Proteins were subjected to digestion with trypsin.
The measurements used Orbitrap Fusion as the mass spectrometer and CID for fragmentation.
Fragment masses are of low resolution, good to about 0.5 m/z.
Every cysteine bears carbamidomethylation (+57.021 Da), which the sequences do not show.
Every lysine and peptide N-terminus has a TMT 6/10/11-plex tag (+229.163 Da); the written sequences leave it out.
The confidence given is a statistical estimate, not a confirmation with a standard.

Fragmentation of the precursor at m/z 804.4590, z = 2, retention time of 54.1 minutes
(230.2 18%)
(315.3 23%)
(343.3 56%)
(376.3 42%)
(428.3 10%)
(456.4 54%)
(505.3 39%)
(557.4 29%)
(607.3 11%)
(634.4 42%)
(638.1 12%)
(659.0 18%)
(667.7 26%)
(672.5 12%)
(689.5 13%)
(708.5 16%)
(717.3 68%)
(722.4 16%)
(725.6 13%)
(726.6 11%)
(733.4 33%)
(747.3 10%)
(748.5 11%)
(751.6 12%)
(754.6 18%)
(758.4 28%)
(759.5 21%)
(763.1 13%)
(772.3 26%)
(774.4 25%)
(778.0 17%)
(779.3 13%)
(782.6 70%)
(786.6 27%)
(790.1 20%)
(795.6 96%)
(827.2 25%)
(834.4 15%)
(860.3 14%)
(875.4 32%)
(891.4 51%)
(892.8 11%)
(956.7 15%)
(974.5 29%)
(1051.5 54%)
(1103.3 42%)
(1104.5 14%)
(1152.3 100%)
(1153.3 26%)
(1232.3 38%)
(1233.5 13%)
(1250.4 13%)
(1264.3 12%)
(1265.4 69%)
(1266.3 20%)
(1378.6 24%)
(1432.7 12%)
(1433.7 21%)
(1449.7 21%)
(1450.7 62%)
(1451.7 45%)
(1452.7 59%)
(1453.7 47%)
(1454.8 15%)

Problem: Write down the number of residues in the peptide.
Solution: It has 10 residues.

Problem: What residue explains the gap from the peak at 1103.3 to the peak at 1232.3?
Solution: A difference of 129.0 is observed; it matches glutamate (E), residue mass 129.0.

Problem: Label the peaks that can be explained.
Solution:
376.3  y1 +K
505.3  y2 +E
634.4  y3 +E
733.4  y4 +V
834.4  y5 +T
891.4  y6 +G
1051.5  y7 +C
1152.3  y8 +T
1265.4  y9 +I
343.3  b1 +L
456.4  b2 +I
557.4  b3 +T
717.3  b4 +C
774.4  b5 +G
875.4  b6 +T
974.5  b7 +V
1103.3  b8 +E
1232.3  b9 +E
315.3  a1
428.3  a2
689.5  a4
795.6  prec-H2O^2
1104.5  b8 iso1
1153.3  y8 iso1
1266.3  y9 iso1

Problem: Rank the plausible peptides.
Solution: LITCGTVEEK
Probability: 0.99